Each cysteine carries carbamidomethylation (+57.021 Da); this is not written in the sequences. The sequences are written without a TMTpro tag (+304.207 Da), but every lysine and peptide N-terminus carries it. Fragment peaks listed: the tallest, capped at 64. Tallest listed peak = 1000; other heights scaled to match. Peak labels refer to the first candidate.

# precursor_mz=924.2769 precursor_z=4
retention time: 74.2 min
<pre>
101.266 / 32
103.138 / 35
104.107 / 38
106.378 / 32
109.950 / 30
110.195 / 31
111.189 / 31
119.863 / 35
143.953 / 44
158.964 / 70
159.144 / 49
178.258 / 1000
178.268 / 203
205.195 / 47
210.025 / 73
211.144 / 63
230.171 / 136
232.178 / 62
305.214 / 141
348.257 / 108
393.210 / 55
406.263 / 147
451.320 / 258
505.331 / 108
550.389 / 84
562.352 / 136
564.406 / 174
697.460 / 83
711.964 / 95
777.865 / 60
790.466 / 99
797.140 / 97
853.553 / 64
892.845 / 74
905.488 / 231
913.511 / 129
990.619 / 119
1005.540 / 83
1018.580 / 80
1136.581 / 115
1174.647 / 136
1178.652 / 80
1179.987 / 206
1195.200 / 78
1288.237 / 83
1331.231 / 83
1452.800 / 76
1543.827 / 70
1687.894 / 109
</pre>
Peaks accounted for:
451.320 y1 +K
564.406 y2 +I
990.619 y6
711.964 y7^2+ +K
1195.200 y15^2+
797.140 y15^3+
1288.237 y17^2+ +GE
892.845 y18^3+ +T
1452.800 y20^2+ +DL
406.263 b1 +T
505.331 b2 +V
562.352 b3 +G
790.466 b5 +ID
905.488 b6 +D
1018.580 b7 +L
1136.581 b18^2+
305.214 whole tag
Possible peptides:
- TVGIDDLTGEPLIQREDDKPETVIK | 0.99
Elemental formula: C144[13C]21H276N34[15N]6O53; Calculated mass: 3693.0658 Da; Mass error: +3.4 ppm; Share of listed intensity explained: 39%; Backbone bonds with an ion: 12 of 24; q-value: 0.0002; Order taken from the database: I4-D5, G9-E10, P11-D18, P20-V23

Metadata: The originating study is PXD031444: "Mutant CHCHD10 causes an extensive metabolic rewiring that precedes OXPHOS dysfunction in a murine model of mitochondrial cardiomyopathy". Organism(s): Mus musculus. Proteolysis: trypsin. Acquisition details: instrument Orbitrap Fusion Lumos, fragmentation HCD.